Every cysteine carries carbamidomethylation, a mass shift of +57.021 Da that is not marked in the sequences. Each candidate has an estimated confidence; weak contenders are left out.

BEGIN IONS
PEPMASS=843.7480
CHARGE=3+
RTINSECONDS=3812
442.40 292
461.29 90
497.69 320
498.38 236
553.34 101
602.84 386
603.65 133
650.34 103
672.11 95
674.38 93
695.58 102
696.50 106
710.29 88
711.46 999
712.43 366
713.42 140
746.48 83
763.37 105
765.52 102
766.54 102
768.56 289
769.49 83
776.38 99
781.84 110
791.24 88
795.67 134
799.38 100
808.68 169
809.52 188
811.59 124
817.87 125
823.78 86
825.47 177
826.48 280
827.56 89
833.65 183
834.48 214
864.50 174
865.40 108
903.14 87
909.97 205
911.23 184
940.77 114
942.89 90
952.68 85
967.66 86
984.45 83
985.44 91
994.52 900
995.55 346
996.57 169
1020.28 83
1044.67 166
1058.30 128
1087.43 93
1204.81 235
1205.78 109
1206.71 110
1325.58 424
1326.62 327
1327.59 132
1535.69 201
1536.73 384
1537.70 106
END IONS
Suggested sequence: GEP(+15.99)GPPVDVDSCVPIP(+15.99)GLP(+15.99)GVP(+15.99)GPR (0.35) / none of these (0.65)
Labelled peaks: {"442.40": "y4", "497.69": "y10^2", "602.84": "y12^2", "650.34": "b7", "711.46": "y7", "712.43": "y7 iso1", "765.52": "b8", "768.56": "b15^2", "776.38": "y15^2", "833.65": "y16^2", "864.50": "b9", "865.40": "b9 iso1", "909.97": "b18^2", "940.77": "y18^2", "994.52": "y10", "995.55": "y10 iso1", "1044.67": "b21^2", "1087.43": "y21^2", "1204.81": "y12", "1205.78": "y12 iso1", "1325.58": "b13", "1326.62": "b13 iso1", "1535.69": "b15"}

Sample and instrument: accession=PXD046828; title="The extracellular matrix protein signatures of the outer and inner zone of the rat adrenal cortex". Species sampled: Rattus norvegicus. Sample details: strain: Sprague-Dawley; extract: decellularized extracellular matrix; sex: female. Proteolytic enzyme: trypsin. Fragment spectra were generated by CID and measured on LTQ Orbitrap Velos. Fragment tolerance: 0.5 m/z.